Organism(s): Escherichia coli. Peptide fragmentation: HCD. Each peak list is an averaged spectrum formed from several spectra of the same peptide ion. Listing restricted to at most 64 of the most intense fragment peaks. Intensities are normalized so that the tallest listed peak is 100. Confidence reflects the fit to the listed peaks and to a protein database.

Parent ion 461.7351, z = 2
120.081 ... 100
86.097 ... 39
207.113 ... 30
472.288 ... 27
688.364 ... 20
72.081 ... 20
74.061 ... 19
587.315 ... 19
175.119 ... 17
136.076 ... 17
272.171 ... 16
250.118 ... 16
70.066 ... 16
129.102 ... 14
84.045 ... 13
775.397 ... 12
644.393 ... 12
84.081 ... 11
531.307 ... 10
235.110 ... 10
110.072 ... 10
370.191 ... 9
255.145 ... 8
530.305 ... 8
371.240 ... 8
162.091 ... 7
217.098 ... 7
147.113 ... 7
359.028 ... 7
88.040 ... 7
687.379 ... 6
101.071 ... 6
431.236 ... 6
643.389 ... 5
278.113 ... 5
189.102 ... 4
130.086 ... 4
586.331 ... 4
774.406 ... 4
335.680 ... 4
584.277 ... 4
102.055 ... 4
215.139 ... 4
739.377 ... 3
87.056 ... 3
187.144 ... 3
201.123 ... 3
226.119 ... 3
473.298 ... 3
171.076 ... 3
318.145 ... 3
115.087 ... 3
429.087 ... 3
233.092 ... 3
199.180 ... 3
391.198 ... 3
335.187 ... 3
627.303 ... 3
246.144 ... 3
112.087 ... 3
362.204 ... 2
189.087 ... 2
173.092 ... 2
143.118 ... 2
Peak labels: 70.07 immonium P; 72.08 immonium V; 74.06 immonium T; 112.09 immonium R-NH3; 120.08 immonium F; 171.08 int ST-H2O; 175.12 y1; 189.09 int ST; 201.12 int TV; 207.11 a2; 217.10 b2-H2O; 235.11 b2; 255.15 y2-NH3; 272.17 y2; 318.15 b3-H2O; 335.68 y6-H2O²⁺; 371.24 y3; 472.29 y4; 473.30 y4 iso1; 587.32 y5; 688.36 y6; 775.40 y7
ID: FSTN(+0.98)TVPR
Assignment confidence: 99%
Competing matches: none
Elemental formula: C40H63N11O14
Calculated mass: 921.4556 Da
Share of listed intensity explained: 55%
Bond coverage: 7 of 7
Protein's organism: Escherichia coli
Residues the ladder does not order: none